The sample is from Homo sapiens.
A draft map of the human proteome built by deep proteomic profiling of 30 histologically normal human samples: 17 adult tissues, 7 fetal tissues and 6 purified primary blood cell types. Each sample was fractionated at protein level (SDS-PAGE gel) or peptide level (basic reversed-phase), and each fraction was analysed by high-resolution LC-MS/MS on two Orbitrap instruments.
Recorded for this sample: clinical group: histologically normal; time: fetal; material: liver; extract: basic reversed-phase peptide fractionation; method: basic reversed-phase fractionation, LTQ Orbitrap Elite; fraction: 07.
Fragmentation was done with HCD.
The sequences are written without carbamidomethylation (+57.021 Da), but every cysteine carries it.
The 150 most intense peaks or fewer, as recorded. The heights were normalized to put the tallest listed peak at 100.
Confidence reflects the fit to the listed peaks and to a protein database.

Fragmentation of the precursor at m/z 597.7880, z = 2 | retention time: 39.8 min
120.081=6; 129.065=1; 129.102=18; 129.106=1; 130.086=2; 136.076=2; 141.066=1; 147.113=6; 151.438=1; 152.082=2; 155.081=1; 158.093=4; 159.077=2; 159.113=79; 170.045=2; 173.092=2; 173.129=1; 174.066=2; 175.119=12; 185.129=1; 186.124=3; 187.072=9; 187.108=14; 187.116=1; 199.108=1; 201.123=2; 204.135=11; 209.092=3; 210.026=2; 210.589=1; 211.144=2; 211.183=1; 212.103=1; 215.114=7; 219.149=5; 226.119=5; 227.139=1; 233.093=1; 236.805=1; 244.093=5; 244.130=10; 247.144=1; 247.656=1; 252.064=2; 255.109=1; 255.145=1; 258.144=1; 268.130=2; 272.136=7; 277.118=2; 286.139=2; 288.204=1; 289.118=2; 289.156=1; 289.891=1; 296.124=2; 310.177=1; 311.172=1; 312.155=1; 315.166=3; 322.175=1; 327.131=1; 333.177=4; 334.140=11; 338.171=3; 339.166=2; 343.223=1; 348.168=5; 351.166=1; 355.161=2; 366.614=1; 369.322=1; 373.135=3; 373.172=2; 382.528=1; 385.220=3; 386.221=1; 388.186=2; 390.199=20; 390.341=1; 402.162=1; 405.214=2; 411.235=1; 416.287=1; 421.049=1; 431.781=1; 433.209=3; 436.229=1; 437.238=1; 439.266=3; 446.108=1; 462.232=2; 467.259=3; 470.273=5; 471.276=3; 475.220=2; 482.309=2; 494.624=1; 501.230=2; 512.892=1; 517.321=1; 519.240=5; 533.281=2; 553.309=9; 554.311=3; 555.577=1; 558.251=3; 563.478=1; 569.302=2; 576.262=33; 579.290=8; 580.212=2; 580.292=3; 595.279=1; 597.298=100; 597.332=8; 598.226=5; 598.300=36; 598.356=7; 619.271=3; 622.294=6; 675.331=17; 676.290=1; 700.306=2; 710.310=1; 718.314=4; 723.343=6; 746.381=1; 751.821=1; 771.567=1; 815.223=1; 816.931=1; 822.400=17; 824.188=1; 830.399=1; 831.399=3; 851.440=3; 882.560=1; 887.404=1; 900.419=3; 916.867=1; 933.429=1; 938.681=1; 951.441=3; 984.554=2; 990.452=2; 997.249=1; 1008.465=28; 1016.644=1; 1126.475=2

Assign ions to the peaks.
mz,ion
147.113,y1 +K
204.135,y2 +G
333.177,y3 +E
390.199,y4 +G
519.240,y5 +E
576.262,y6 +G
675.331,y7 +V
338.171,y7++
822.400,y8 +F
951.441,y9 +E
1008.465,y10 +G
187.108,b2 +SV
244.130,b3 +G
373.172,b4 +E
129.102,y1-H2O
130.086,y1-NH3
186.124,y2-H2O
315.166,y3-H2O
501.230,y5-H2O
558.251,y6-H2O
933.429,y9-H2O
990.452,y10-H2O
226.119,b3-H2O
355.161,b4-H2O
159.113,a2
159.077,internal-GE-CO
187.072,internal-GE
219.149,internal-FV-CO
244.093,internal-GEG
247.144,internal-FV
268.130,internal-VGE-H2O
277.118,internal-EF
286.139,internal-VGE
334.140,internal-GEF
373.135,internal-GEGE
433.209,internal-VGEF
120.081,imm(F)

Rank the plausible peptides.
SVGEFVGEGEGK
Match probability: 99%

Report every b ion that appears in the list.
b2, b3 and b4.

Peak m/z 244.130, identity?
mz=244.130; ion=b3; description=the first 3 residues (SVG), charge 1+

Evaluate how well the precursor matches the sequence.
The m/z should be 597.7855 in theory, so the error is +4.2 ppm.

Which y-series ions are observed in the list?
y1, y2, y3, y4, y5, y6, y7, y8, y9 and y10.